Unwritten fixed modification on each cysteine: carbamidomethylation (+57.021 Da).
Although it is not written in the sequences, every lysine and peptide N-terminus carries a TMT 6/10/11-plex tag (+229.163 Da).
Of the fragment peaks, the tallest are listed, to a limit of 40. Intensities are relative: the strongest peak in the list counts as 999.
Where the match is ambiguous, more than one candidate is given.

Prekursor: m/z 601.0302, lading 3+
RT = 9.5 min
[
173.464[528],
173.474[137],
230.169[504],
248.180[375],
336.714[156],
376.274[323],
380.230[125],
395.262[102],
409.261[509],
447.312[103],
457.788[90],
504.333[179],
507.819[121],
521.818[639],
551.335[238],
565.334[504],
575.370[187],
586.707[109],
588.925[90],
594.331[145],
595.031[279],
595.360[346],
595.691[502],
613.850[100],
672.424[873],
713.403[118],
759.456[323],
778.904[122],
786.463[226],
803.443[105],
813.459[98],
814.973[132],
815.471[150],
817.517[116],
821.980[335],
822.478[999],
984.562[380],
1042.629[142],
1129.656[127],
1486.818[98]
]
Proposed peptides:
1. TKEPQSPAQK, secure, 99%
Molecular formula: C71[13C]12H140N17[15N]3O23
Precursor error: -1.4 ppm
Cleavages seen: 7 of 9
Taxon: Chaetomium thermophilum
Observed mass: 1800.069 Da
Identified fragments: 230.169 -> tag ion, 336.714 -> y4++, 376.274 -> y1, 380.230 -> y5++, 409.261 -> b3++, 457.788 -> b4++, 504.333 -> y2, 521.818 -> b5++, 565.334 -> b6++, 575.370 -> y3, 595.031 -> precursor-H2O+++, 595.360 -> precursor-NH3+++, 595.691 -> precursor-NH3+++ iso1, 672.424 -> y4, 713.403 -> b9++, 759.456 -> y5, 817.517 -> b3, 984.562 -> y7, 1042.629 -> b5, 1129.656 -> b6

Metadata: The material is from Thermochaetoides thermophila. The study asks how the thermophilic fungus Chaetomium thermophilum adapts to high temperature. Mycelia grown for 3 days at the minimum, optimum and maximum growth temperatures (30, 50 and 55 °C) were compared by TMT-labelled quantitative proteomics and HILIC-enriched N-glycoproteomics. Sample conditions: strain: CGMCC 3.17990; material: mycelium; medium: CCM medium; time: 3 days growth; temperature: 30, 50 and 55 °C mixed in one TMT set; fraction: 8. The peptides come from proteins digested with trypsin. For these measurements the instrument was Q Exactive Plus and fragmentation was done by HCD.